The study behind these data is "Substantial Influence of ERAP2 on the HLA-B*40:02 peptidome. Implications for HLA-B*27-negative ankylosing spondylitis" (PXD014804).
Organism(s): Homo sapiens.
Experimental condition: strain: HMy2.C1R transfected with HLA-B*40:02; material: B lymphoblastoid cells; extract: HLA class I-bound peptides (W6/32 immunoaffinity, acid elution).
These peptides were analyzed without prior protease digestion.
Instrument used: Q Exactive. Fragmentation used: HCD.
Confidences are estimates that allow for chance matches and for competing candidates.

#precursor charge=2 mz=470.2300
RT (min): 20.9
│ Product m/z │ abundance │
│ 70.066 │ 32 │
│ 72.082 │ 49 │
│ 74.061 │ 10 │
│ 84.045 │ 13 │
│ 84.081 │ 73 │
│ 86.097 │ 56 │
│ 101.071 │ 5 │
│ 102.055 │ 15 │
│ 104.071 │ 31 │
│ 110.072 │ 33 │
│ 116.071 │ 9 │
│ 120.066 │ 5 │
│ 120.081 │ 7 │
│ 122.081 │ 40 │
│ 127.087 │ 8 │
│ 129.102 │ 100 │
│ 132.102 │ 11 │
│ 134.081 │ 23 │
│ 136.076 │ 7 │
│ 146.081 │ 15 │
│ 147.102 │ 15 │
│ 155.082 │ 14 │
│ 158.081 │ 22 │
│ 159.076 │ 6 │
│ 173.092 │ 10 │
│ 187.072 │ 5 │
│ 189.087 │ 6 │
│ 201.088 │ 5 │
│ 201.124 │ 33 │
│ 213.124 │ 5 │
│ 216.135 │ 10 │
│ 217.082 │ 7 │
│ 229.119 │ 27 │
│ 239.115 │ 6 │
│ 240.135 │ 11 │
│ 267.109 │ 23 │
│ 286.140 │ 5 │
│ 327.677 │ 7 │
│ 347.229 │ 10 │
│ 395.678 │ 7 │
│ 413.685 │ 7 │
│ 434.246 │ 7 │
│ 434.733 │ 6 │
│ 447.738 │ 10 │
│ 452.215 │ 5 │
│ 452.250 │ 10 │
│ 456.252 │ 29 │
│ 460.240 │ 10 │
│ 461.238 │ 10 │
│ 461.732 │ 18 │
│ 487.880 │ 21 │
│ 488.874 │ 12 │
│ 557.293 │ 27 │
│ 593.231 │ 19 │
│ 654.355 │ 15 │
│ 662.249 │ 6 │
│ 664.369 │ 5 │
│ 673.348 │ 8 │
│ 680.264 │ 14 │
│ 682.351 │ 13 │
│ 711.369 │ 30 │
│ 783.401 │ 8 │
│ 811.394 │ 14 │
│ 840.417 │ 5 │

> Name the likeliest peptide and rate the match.
HEGGPDSKL - very high

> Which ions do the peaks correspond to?
70.066 (imm(P)), 84.045 (imm(E-H2O)), 84.081 (imm(K-NH3)), 86.097 (imm(L/I)), 102.055 (imm(E)), 110.072 (imm(H)), 132.102 (y1), 239.115 (a2), 267.109 (b2), 347.229 (y3), 395.678 (b8-H2O++), 593.231 (b6), 662.249 (b7-H2O), 673.348 (y7), 680.264 (b7)

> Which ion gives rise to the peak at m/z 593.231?
The peak at m/z 593.231 comes from b6, that is, the first 6 residues (HEGGPD), charge 1+.

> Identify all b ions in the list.
b2, b6 and b7.

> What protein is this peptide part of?
GON-4-like protein (GON4L, Q3T8J9), residues 1855 to 1863.